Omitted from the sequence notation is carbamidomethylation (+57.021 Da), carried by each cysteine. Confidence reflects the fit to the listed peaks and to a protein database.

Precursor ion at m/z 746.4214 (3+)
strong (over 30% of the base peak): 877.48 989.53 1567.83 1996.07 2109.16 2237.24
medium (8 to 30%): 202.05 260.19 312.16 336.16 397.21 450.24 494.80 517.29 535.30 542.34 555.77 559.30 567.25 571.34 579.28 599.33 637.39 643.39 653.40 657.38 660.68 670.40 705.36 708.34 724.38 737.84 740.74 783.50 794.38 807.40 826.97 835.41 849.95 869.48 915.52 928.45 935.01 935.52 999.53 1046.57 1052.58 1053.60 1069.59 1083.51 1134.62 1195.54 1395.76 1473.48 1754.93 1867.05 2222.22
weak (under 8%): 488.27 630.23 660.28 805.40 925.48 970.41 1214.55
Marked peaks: 260.19 y2 +IK, 559.30 y5 +PSD, 915.52 y8 +SLR, 1052.58 y9 +H, 1567.83 y14, 877.48 y16^2 +SV, 1867.05 y17 +L, 1996.07 y18 +E, 2109.16 y19 +L, 571.34 b5, 670.40 b6 +V, 783.50 b7 +L, 989.53 b18^2, 1134.62 y10-NH3, 1046.57 y19-NH3^2, 1069.59 b10-NH3, 535.30 b10-NH3^2, 740.74 p-NH3^3, 2237.24 p
Putative peptide: KLELSVLSESVHSLRPSDIK (almost certain)
PTMs: none
Formula: C98H169N27O32
Intensity explained: 52%
Order not fixed by the main ion series: S8-V11, S13-R15, P16-D18, I19-K20

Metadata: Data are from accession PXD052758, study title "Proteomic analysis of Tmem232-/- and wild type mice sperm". Sample: Mus musculus. Sample conditions: material: sperm from caudal epididymis; time: 8 weeks old; multiplexed genotypes: Tmem232 knockout and wild type. The digestion used trypsin. Instrument used: timsTOF Pro. Processing: isotope clusters collapsed and converted to charge 1; other peaks left as measured.